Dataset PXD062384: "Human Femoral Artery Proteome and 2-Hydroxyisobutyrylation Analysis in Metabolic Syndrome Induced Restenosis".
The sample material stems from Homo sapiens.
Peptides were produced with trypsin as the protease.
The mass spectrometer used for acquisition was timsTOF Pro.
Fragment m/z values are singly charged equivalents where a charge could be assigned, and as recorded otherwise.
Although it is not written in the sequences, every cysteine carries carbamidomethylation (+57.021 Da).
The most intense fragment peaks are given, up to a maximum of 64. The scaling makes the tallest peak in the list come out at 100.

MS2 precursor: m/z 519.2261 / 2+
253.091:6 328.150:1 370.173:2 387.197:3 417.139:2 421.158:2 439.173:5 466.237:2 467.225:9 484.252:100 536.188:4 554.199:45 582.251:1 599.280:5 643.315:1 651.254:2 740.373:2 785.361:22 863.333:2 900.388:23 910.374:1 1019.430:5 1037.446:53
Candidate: HDWDPPDR
Conf.: 99%
Calculated monoisotopic mass: 1036.4363 Da; Precursor error: +1.3 ppm; Share of listed intensity explained: 96%; Bonds covered: 6 of 7; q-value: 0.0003; Species: Homo sapiens
Peak identities: 253.09 -> b2, 370.17 -> y3-NH3, 387.20 -> y3, 417.14 -> internal DWD, 421.16 -> b3-H2O, 439.17 -> b3, 466.24 -> y4-H2O, 467.23 -> y4-NH3, 484.25 -> y4, 536.19 -> b4-H2O, 554.20 -> b4, 582.25 -> y5-NH3, 599.28 -> y5, 651.25 -> b5, 785.36 -> y6, 863.33 -> b7, 900.39 -> y7, 1037.45 -> parent